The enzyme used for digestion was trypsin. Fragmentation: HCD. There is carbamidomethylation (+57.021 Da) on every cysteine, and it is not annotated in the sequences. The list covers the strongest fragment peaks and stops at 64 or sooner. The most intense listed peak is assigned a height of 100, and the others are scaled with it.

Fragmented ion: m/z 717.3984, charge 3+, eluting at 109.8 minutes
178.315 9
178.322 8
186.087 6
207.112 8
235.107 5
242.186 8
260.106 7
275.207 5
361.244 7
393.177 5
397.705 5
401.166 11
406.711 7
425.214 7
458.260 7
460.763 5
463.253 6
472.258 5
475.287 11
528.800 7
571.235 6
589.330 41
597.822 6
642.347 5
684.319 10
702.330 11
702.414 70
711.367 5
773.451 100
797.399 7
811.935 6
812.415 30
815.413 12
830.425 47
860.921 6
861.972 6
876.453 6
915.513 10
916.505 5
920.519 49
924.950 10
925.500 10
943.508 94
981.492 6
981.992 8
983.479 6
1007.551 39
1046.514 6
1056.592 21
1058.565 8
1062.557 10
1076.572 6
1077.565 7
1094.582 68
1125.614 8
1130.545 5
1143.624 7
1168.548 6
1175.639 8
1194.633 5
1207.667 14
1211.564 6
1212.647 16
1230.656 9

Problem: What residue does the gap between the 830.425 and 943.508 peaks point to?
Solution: The distance between the peaks is 113.083, which fits the residue mass of leucine or isoleucine (L/I), 113.084.

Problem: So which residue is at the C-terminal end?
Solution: Lysine, K.

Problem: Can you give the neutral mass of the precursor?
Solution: It comes to 2149.173 Da, via (m/z − 1.00728) × 3.

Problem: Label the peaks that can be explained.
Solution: 207.112 = internal SF-CO, 235.107 = internal SF, 242.186 = b2, 361.244 = y3, 393.177 = internal SSFA, 401.166 = internal PSTD, 406.711 = b8-H2O 2+, 458.260 = y4-NH3, 460.763 = y8 2+, 463.253 = b9-H2O 2+, 472.258 = b9 2+, 475.287 = y4, 528.800 = b10 2+, 589.330 = y5, 642.347 = b6, 702.414 = y6, 711.367 = b7-H2O, 773.451 = y7, 812.415 = b8-H2O, 830.425 = b8, 915.513 = a9, 920.519 = y8, 925.500 = b9-H2O, 943.508 = b9, 1007.551 = y9, 1056.592 = b10, 1076.572 = y10-H2O, 1077.565 = y10-NH3, 1094.582 = y10, 1125.614 = b11-H2O, 1143.624 = b11, 1207.667 = y11, 1212.647 = b12-H2O, 1230.656 = b12

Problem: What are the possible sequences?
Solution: KLPSTDSTLLSSFAINNTIK
Probability correct: 0.85
Other possibilities: KLPSTDSTLLSSFAINNTLK - 0.10
Leucine and isoleucine cannot be told apart here.

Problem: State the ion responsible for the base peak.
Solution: That's y7 at m/z 773.451, in other words the last 7 residues (AINNTIK), charge 1+.